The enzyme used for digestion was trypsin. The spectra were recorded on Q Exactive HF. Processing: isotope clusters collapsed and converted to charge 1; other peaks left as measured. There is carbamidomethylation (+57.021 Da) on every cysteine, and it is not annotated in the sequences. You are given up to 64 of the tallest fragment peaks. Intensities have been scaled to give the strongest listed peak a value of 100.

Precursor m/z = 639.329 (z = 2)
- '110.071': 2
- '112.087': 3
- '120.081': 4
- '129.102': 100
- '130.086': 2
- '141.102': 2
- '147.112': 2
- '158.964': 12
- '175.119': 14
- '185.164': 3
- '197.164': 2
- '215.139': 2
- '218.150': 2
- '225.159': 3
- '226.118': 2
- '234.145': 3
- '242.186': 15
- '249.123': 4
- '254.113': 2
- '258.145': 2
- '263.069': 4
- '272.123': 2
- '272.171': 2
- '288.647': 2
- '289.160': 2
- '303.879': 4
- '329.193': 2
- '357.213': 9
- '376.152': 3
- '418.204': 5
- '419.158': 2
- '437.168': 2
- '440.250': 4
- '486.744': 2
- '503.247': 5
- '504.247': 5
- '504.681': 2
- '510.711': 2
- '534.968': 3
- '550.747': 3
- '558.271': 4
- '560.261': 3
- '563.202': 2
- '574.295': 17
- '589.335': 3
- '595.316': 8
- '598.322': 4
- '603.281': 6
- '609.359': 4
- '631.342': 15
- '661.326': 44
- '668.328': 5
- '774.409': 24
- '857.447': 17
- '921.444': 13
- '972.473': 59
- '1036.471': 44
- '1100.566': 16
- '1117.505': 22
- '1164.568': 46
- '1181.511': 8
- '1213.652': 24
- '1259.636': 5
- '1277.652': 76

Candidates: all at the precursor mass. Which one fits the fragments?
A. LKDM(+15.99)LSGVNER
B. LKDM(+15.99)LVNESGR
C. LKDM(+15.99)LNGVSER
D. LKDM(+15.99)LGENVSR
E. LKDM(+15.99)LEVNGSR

Select A (LKDM(+15.99)LSGVNER). How many b and y ions does each candidate match? 11 for A, 9 for B, 9 for C, 9 for D and 9 for E.

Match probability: 99%
Matched peaks: 112.087 R-NH3 immonium | 175.119 y1 | 225.159 b2-NH3 | 242.186 b2 | 258.145 int LSG | 357.213 b3 | 376.152 int DM(+15.99)L | 418.204 y3 | 440.250 b4-CH4SO | 504.247 b4 | 574.295 y5 | 661.326 y6 | 774.409 y7 | 857.447 y8-CH4SO | 921.444 y8 | 972.473 y9-CH4SO | 1036.471 y9 | 1100.566 y10-CH4SO | 1164.568 y10 | 1277.652 parent